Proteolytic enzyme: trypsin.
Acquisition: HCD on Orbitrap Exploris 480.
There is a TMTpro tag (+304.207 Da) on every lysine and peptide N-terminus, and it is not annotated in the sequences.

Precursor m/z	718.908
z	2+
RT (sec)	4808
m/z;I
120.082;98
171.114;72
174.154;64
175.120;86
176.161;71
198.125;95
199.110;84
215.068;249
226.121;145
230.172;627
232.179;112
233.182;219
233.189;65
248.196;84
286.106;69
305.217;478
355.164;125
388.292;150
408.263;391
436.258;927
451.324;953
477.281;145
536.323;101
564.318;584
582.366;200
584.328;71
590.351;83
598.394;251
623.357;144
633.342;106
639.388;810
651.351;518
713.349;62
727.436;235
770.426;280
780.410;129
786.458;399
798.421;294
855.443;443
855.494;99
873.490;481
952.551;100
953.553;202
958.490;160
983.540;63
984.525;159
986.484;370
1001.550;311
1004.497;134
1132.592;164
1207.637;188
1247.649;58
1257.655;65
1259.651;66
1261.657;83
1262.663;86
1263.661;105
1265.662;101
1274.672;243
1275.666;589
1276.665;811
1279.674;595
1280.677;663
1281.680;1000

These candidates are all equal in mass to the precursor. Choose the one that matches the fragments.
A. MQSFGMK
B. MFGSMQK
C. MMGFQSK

The answer is A.

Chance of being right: 0.99
Fragment matches: 451.324 -> y1+ +K | 582.366 -> y2+ +M | 639.388 -> y3+ +G | 786.458 -> y4+ +F | 873.490 -> y5+ +S | 1001.550 -> y6+ +Q | 436.258 -> b1+ +M | 564.318 -> b2+ +Q | 651.351 -> b3+ +S | 798.421 -> b4+ +F | 855.443 -> b5+ +G | 986.484 -> b6+ +M | 983.540 -> y6-H2O+ | 984.525 -> y6-NH3+ | 633.342 -> b3-H2O+ | 780.410 -> b4-H2O+ | 408.263 -> a1+ | 536.323 -> a2+ | 623.357 -> a3+ | 770.426 -> a4+ | 958.490 -> a6+ | 120.082 -> immonium F | 305.217 -> tag ion